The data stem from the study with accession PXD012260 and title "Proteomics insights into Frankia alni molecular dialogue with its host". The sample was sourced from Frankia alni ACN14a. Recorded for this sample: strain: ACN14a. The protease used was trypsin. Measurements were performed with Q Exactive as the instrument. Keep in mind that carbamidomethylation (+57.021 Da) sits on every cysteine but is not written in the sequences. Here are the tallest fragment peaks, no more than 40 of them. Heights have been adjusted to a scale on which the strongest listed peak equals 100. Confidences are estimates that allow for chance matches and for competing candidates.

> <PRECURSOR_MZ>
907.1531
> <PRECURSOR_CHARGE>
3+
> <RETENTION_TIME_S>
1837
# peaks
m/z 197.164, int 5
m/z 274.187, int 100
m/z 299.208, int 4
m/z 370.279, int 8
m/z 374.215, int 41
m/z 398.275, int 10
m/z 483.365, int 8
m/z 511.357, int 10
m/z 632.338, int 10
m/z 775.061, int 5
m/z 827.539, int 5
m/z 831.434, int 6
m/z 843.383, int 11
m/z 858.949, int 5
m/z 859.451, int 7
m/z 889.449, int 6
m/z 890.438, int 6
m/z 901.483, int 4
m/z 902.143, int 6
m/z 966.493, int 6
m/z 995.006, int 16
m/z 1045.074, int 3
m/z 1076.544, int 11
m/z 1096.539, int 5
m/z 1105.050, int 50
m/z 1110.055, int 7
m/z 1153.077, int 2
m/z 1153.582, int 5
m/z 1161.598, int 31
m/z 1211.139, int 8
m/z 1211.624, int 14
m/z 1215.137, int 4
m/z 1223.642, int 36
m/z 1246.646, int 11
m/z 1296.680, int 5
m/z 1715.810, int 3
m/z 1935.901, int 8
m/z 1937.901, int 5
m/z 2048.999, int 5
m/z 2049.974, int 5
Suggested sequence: KVAVIGYGSQGHAHALNLRDSGVDVR
Estimated probability: 0.90
Also possible: nothing close
Theoretical neutral mass: 2718.4314 Da; Precursor mass error: +2.2 ppm; Share of listed intensity explained: 72%; Cleavages seen: 10 of 25; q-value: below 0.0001; Source protein: Ketol-acid reductoisomerase (NADP(+)) (ilvC, Q0RDI8); Position in protein: 19-44; Taxon: Frankia alni; Measured neutral mass: 2718.437 Da
Labelled peaks: [(274.187, "y2"), (299.208, "b3"), (370.279, "a4"), (398.275, "b4"), (483.365, "a5"), (511.357, "b5"), (632.338, "y6"), (831.434, "y24³⁺"), (858.949, "y16²⁺"), (859.451, "y16²⁺ 13C"), (901.483, "p-NH3³⁺"), (966.493, "y18²⁺"), (995.006, "y19²⁺"), (1076.544, "y20²⁺"), (1096.539, "y21-NH3²⁺"), (1105.050, "y21²⁺"), (1153.077, "y22-NH3²⁺"), (1153.582, "y22-NH3²⁺ 13C"), (1161.598, "y22²⁺"), (1211.139, "y23²⁺"), (1215.137, "b24-NH3²⁺"), (1223.642, "b24²⁺"), (1246.646, "y24²⁺")]